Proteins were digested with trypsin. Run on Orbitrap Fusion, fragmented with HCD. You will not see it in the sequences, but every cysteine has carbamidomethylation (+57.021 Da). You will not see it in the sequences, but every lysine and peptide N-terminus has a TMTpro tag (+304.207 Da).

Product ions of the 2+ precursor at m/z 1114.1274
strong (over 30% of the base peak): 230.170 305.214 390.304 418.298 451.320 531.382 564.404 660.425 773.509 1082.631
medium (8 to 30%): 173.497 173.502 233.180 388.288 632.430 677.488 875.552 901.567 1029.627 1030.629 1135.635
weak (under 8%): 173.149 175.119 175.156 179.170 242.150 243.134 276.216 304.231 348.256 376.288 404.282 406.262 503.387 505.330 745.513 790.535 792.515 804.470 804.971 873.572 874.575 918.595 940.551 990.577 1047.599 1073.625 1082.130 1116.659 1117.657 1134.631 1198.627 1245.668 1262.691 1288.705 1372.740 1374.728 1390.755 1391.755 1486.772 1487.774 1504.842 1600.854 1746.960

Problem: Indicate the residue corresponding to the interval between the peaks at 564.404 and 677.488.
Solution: The interval measures 113.084 and matches leucine or isoleucine (L/I), residue mass 113.084.

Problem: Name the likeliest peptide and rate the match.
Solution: ILELQQSGDM(ox)DILK, probability 99%

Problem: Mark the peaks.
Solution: 451.320 -> y1, 564.404 -> y2, 677.488 -> y3, 792.515 -> y4, 1198.627 -> y8, 418.298 -> b1, 531.382 -> b2, 660.425 -> b3, 773.509 -> b4, 901.567 -> b5, 1029.627 -> b6, 1116.659 -> b7, 1288.705 -> b9, 875.552 -> y5-64, 990.577 -> y6-64, 1047.599 -> y7-64, 1134.631 -> y8-64, 1262.691 -> y9-64, 1390.755 -> y10-64, 1486.772 -> b11-64, 390.304 -> a1, 503.387 -> a2, 632.430 -> a3, 745.513 -> a4, 873.572 -> a5, 1082.130 -> prec-64^2, 242.150 -> internal-LQ, 243.134 -> internal-LE, 305.214 -> whole tag, 1030.629 -> b6 13C, 1391.755 -> y10-64 13C, 1487.774 -> b11-64 13C

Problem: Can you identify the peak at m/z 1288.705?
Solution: The peak at m/z 1288.705 comes from b9, that is, the first 9 residues (ILELQQSGD), charge 1+.

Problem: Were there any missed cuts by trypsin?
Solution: Count: 0.